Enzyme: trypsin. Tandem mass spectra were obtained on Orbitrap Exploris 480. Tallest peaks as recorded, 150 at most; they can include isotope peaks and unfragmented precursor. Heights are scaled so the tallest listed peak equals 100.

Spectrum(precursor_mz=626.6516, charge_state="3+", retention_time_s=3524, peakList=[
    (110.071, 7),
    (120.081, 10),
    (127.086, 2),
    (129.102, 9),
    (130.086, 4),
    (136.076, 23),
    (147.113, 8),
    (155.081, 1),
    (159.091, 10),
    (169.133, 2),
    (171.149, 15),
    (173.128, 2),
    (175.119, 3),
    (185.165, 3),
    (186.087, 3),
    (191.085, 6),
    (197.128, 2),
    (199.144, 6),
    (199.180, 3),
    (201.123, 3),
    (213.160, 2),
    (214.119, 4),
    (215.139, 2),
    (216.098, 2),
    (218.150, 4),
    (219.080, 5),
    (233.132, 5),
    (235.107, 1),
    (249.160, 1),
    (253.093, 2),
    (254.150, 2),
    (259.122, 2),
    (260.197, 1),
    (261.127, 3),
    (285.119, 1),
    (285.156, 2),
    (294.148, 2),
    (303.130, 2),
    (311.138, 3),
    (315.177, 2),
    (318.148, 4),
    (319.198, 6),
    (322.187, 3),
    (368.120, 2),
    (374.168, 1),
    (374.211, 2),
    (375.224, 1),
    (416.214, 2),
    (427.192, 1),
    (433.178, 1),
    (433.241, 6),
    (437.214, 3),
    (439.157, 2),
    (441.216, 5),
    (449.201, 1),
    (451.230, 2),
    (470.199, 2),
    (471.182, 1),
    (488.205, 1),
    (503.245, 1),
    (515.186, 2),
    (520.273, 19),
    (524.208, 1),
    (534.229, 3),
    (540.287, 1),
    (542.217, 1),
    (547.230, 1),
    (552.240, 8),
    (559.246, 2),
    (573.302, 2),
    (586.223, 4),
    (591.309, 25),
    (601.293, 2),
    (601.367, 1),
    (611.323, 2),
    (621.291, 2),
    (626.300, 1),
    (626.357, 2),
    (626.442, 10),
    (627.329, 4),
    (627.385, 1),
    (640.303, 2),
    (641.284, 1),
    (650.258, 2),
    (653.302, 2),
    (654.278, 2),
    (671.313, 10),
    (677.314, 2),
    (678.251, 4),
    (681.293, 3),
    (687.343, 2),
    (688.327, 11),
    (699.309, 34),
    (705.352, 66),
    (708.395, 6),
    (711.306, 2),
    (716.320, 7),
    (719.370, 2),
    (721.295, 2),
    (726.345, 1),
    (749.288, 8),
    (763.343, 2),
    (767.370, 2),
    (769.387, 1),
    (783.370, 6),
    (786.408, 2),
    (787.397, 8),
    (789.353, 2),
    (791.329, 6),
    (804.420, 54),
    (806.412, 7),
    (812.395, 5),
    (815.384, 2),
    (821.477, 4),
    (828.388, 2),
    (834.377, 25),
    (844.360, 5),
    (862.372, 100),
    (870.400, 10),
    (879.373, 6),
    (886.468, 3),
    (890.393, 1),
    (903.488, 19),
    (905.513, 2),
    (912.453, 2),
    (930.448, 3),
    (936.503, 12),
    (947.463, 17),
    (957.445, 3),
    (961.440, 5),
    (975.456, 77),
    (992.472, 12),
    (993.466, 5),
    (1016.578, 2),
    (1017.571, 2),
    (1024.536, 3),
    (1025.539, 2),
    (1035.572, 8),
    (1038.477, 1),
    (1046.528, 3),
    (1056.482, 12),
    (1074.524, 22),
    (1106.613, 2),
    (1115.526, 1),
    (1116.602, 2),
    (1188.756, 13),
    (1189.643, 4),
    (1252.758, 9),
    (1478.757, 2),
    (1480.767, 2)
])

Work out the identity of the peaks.
y1 at 147.113; y2 at 218.150; y3 at 319.198; y4 at 433.241; y5 at 520.273; y6 at 591.309; y7 at 705.352; y8 at 804.420; y9 at 903.488; y10 at 1016.578; b3 at 322.187; b4 at 437.214; b5 at 552.240; b6 at 699.309; b7 at 862.372; b8 at 975.456; b9 at 1074.524; y1-H2O at 129.102; y1-NH3 at 130.086; y2-NH3 at 201.123; y4-NH3 at 416.214; y5-NH3 at 503.245; y6-H2O at 573.302; y7-H2O at 687.343; y7-NH3 at 688.327; y8-H2O at 786.408; y8-NH3 at 787.397; y9-NH3 at 886.468; b5-H2O at 534.229; b6-H2O at 681.293; b7-H2O at 844.360; b8-H2O at 957.445; a6 at 671.313; a7 at 834.377; a8 at 947.463; a9 at 1046.528; int. VV-CO at 171.149; int. LV-CO at 185.165; int. NA at 186.087; int. VV at 199.144; int. LV at 213.160; int. VN at 214.119; int. NT at 216.098; int. HD at 253.093; int. SNT-H2O at 285.119; int. VNA at 285.156; int. SNT at 303.130; int. FY at 311.138; int. HDD at 368.120; int. ASNT at 374.168; int. AHDD at 439.157; int. HDDF at 515.186; H immonium at 110.071; F immonium at 120.081; Y immonium at 136.076

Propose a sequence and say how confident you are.
LAHDDFYLVVNASNTAK
Estimated probability: 0.99
Looks chimeric with: M(ox)LLEEMDLDK, charge 2, m/z 626.79; its peaks: b2 at 261.127; b3 at 374.211; y3 at 375.224; y5 at 621.291; y7 at 879.373